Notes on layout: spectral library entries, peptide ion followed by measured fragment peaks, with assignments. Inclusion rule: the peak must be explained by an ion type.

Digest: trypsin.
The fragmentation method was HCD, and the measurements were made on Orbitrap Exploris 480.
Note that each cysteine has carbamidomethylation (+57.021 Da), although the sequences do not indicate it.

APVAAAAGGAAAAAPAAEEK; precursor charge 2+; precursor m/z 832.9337
129.102:999 (y1-H2O+)
147.113:182 (y1+)
169.097:219 (b2+)
268.166:259 (b3+)
339.203:336 (b4+)
382.244:125 (a5+)
410.241:389 (b5+)
481.277:286 (b6+)
552.311:109 (b7+)
644.323:594 (y6+)
715.362:219 (y7+)
786.400:131 (y8+)
857.438:137 (y9+)
928.474:159 (y10+)
1113.550:359 (y13+)
1184.592:283 (y14+)
1255.625:176 (y15+)
1397.696:162 (y17+)
Posterior probability: 99%

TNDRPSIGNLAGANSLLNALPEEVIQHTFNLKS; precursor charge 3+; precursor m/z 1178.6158
120.081:77 (imm F)
186.087:57 (internal-AN)
228.134:51 (internal-NL)
234.144:106 (y2+)
299.171:99 (internal-NLA)
356.144:66 (internal-PEE)
455.214:65 (internal-PEEV)
487.226:90 (b4+)
570.293:55 (b11++)
598.800:50 (b12++)
634.322:52 (b13++)
691.343:77 (b14++)
709.388:89 (y6+)
725.854:171 (b15-H2O++)
734.860:308 (b15++)
771.401:318 (y13++)
782.398:98 (b16-H2O++)
782.895:149 (b16-NH3++)
784.389:99 (b7+)
791.400:75 (b16++)
827.944:58 (y14++)
839.434:62 (b17-NH3++)
846.444:152 (y7+)
847.939:75 (b17++)
896.453:62 (b18-NH3++)
904.966:93 (b18++)
931.479:80 (b19-H2O++)
931.975:153 (b19-NH3++)
940.483:636 (b19++)
955.460:97 (b9+)
957.480:60 (y8-NH3+)
974.506:133 (y8+)
988.511:65 (b20-NH3++)
997.027:65 (b20++)
1068.541:118 (b10+)
1087.588:88 (y9+)
1139.579:256 (b11+)
1172.939:57 (p-NH3+++)
1196.590:93 (b12+)
1267.636:155 (b13+)
1381.681:83 (b14+)
1454.758:53 (b28-H2O++)
1468.708:48 (b15+)
1524.779:96 (y13-NH3+)
1541.793:999 (y13+)
1581.797:103 (b16+)
1654.871:107 (y14+)
1694.884:64 (b17+)
1725.916:58 (y15+)
1839.961:69 (y16+)
1993.049:122 (b20+)
Posterior probability: 99%

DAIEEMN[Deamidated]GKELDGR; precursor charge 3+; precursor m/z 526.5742
157.133:145 (internal-AI-CO)
158.092:61 (y1-NH3+)
159.076:999 (a2+)
175.119:163 (y1+)
185.128:59 (internal-AI)
186.123:84 (internal-GK)
187.071:559 (b2+)
215.139:257 (internal-IE-CO)
231.098:216 (internal-EE-CO)
232.140:999 (y2+)
241.082:116 (internal-EE-H2O)
243.134:286 (internal-IE)
259.092:363 (internal-EE)
300.155:107 (b3+)
347.167:214 (y3+)
372.176:151 (internal-IEE)
387.708:354 (y7++)
445.222:433 (y8++)
460.251:275 (y4+)
510.742:466 (y9++)
566.258:233 (y10-H2O++)
575.263:318 (y10++)
589.294:429 (y5+)
630.779:366 (y11-H2O++)
639.785:548 (y11++)
665.281:75 (b12-NH3++)
696.328:142 (y12++)
717.391:101 (y6+)
774.410:454 (y7+)
871.429:213 (y8-H2O+)
872.417:102 (y8-NH3+)
889.436:697 (y8+)
1020.477:250 (y9+)
1149.523:94 (y10+)
Posterior probability: 99%